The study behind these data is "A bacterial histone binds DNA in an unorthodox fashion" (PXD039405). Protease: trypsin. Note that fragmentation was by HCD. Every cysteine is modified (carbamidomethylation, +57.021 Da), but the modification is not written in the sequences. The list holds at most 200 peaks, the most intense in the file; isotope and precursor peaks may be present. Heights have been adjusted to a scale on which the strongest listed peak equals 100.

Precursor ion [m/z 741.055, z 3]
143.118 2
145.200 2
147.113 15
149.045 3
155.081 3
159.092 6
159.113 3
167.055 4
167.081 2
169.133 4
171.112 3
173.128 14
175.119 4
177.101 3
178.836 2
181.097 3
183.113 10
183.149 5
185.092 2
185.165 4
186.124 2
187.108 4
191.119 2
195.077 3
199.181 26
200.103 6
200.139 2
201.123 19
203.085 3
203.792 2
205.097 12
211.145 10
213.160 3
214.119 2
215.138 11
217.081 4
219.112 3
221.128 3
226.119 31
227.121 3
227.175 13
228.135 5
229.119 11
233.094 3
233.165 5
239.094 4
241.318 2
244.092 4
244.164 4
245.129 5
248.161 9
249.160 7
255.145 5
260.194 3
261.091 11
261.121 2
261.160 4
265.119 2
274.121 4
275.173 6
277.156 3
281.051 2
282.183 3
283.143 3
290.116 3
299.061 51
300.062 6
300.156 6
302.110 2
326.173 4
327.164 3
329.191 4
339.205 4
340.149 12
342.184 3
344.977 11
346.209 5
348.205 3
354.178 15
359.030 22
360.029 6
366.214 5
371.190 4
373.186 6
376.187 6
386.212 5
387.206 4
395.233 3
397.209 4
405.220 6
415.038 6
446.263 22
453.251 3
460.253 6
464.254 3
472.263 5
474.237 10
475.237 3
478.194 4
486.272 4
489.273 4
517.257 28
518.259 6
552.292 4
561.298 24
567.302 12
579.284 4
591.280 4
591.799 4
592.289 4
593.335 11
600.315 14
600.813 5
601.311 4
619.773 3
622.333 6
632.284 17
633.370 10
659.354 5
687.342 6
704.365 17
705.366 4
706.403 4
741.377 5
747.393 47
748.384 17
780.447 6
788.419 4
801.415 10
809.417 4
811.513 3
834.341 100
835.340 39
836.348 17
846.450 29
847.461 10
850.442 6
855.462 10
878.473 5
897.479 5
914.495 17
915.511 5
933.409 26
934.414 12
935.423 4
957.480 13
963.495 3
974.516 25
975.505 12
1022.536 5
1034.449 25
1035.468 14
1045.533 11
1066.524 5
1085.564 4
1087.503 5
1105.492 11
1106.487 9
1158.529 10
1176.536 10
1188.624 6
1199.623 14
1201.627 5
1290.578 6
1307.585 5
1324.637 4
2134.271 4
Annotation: 147.113: y1 | 275.173: y3 | 346.209: y4 | 460.253: y5 | 561.298: y6 | 747.393: y7 | 846.450: y8 | 974.516: y9 | 1199.623: y11 | 600.315: y11^2 | 205.097: b2 | 405.220: b4 | 809.417: b8 | 1022.536: b10 | 200.139: y2-H2O | 201.123: y2-NH3 | 957.480: y9-NH3 | 591.799: y11-NH3^2 | 850.442: y16-H2O^2 | 387.206: b4-H2O | 486.272: b5-H2O | 177.101: a2 | 200.103: int AGA | 354.178: int PQQ | 453.251: int PQQV | 159.092: imm(W) | 600.813: y11^2+i | 601.311: y11^2+2i
Matches:
* FGLSVTGFVNPQQVWTNAGAK (very high, 99%)
Modified residues: none
Chemical formula: C102H153N27O29
Theoretical neutral mass: 2220.1328 Da
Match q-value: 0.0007
Protein's organism: Bdellovibrio bacteriovorus
Order not fixed by the main ion series: F1-G2, L3-S4, V5-F8, V9-N10, P11-Q12, G19-A20